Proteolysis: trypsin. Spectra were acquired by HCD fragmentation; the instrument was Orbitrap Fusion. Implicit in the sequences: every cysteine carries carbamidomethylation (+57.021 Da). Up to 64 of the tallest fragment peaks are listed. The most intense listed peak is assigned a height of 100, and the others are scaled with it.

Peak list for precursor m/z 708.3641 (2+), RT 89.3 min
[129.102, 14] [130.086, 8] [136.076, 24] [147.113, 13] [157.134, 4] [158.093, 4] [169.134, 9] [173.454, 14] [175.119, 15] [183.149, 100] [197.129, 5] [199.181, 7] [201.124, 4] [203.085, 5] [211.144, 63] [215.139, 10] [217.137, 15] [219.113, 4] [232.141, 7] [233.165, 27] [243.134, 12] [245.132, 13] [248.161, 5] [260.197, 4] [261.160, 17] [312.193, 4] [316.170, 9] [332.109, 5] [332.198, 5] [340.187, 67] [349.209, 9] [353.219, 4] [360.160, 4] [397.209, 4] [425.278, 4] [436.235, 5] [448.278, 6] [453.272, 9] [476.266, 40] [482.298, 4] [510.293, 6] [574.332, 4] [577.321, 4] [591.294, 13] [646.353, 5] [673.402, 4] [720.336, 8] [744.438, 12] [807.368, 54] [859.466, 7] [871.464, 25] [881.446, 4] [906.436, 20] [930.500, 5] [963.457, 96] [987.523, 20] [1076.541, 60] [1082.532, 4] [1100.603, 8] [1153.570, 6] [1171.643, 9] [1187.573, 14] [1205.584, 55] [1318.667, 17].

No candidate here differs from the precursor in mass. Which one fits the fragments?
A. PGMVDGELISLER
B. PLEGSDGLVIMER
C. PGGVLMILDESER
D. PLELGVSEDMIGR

Final answer: D, PLELGVSEDMIGR.

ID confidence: very high
Assignments: 158.093 = y1-NH3, 175.119 = y1, 183.149 = a2, 211.144 = b2, 215.139 = internal-LE-CO, 217.137 = internal-MI-CO, 232.141 = y2, 243.134 = internal-LE, 245.132 = internal-MI, 312.193 = a3, 332.109 = internal-SED, 340.187 = b3, 360.160 = internal-DMI, 425.278 = a4, 453.272 = b4, 476.266 = y4, 482.298 = a5, 510.293 = b5, 591.294 = y5, 720.336 = y6, 807.368 = y7, 906.436 = y8, 963.457 = y9, 1076.541 = y10, 1187.573 = y11-H2O, 1205.584 = y11, 1318.667 = y12